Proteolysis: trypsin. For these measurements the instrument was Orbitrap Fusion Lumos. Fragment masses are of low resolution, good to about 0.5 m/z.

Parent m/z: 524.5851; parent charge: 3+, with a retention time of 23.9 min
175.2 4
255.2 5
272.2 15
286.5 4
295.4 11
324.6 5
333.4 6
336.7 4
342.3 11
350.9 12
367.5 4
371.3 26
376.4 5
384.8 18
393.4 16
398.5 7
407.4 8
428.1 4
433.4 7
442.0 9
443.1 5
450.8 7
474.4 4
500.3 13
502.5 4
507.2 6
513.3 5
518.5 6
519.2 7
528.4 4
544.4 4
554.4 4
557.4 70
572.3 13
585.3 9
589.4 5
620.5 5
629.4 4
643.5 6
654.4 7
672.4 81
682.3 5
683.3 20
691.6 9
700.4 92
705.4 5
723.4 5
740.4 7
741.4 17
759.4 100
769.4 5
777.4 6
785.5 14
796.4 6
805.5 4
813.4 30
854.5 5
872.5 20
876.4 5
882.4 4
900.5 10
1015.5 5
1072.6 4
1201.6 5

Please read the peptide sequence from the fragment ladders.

Precursor (3+) at m/z 524.5851: neutral mass 1570.733 Da.

y-ion series, C-terminus onward, starting at 19.018 (water plus a proton):
y1 175.2: +156.2 = R
y2 272.2: +97.0 = P
y3 371.3: +99.1 = V
y4 500.3: +129.0 = E
y5 557.4: +57.1 = G
y6 672.4: +115.0 = D
y7 759.4: +87.0 = S
y8 872.5: +113.1 = L/I
From the last y ion to the whole peptide (MH+): 699.2 = a gap, not read here

b ions in order from the N-terminus, measured from a proton (1.007):
b ion 572.3: +571.3 = a gap, not read here
b ion 813.4: +241.1 = a gap, perhaps K/Q + L/I
b ion 900.5: +87.1 = S
b ion 1015.5: +115.0 = D
b ion 1072.6: +57.1 = G
b ion 1201.6: +129.0 = E
The gap from the last b ion to the whole peptide (MH+, less water) is 352.1, which corresponds to a gap, not read here

Between the cleavages of b 572.3 and y 872.5, by the precursor mass: 127.9 = K/Q

That gives [gap 571.3](K/Q)LSDGEVPR; these steps do not settle the rest. L is written for L/I.

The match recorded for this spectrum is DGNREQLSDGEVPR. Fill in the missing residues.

DGNRE weighs 571.235, for the gap of 571.3.
Calculated mass 1570.734 Da; observed 1570.733 Da.

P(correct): 99%
Fragment annotation:
- 175.2: y1
- 272.2: y2
- 371.3: y3
- 500.3: y4
- 557.4: y5
- 672.4: y6
- 336.7: y6++
- 759.4: y7
- 872.5: y8
- 643.5: y11++
- 572.3: b5
- 350.9: b6++
- 813.4: b7
- 407.4: b7++
- 900.5: b8
- 450.8: b8++
- 1015.5: b9
- 1072.6: b10
- 1201.6: b11
- 255.2: y2-NH3
- 654.4: y6-H2O
- 741.4: y7-H2O
- 854.5: y8-H2O
- 691.6: y12-H2O++
- 554.4: b5-H2O
- 682.3: b6-H2O
- 683.3: b6-NH3
- 796.4: b7-NH3
- 882.4: b8-H2O
- 442.0: b8-H2O++
- 785.5: a7
- 700.4: b6 or y12++